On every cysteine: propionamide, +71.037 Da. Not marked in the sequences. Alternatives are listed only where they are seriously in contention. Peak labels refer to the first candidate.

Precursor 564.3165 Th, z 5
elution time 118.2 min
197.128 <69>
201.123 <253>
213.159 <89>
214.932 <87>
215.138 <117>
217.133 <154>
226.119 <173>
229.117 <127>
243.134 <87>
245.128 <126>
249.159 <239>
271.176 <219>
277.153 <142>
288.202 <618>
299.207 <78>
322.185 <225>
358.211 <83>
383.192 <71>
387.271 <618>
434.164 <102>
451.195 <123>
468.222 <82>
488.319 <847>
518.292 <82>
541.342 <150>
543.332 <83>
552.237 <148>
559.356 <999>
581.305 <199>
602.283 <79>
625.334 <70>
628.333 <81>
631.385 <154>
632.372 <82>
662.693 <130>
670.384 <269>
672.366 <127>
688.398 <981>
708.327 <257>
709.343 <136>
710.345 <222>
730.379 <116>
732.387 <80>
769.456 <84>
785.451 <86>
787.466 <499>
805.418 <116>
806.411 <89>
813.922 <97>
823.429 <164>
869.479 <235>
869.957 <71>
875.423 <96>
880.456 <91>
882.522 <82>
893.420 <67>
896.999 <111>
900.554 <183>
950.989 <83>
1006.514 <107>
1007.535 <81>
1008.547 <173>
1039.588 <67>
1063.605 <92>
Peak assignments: 201.123 internal TV, 213.159 internal IV, 215.138 internal LE-28, 217.133 internal PF-28, 229.117 internal VE, 243.134 internal LE, 245.128 internal PF, 249.159 internal YI-28, 271.176 y2-17, 277.153 internal YI, 288.202 y2, 299.207 internal LGK, 358.211 internal PFL, 387.271 y3, 468.222 b4-17, 488.319 y4, 541.342 y5-18, 559.356 y5, 581.305 b5-17, 602.283 internal PFLED, 670.384 y6-18, 688.398 y6, 710.345 b6-17, 730.379 internal PFLEDK, 769.456 y7-18, 787.466 y7, 805.418 b14-17^2+, 813.922 b14^2+, 823.429 b7-17, 880.456 b8-17, 896.999 y15^2+, 900.554 y8, 950.989 b16-17^2+, 1007.535 b17-17^2+, 1008.547 b9-17, 1063.605 y9
Suggested sequence: QNNKLELGKPFLEDKYIVEATVLR
Probability: 0.90
Also possible: none close
PTMs: none | Formula: C128H209N33O38 | Precursor error: +0.9 ppm | Intensity explained: 73% | Measured neutral mass: 2816.546 Da | Order taken from the database: Q1-K9, P10-D14, L23-R24

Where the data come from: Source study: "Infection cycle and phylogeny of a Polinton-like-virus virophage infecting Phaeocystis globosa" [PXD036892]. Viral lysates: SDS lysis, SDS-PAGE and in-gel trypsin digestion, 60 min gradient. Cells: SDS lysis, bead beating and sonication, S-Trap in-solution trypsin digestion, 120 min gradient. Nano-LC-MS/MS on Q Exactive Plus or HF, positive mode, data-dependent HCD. The sample: method: Q Exactive HF. Proteins were subjected to digestion with trypsin. Fragmented by HCD.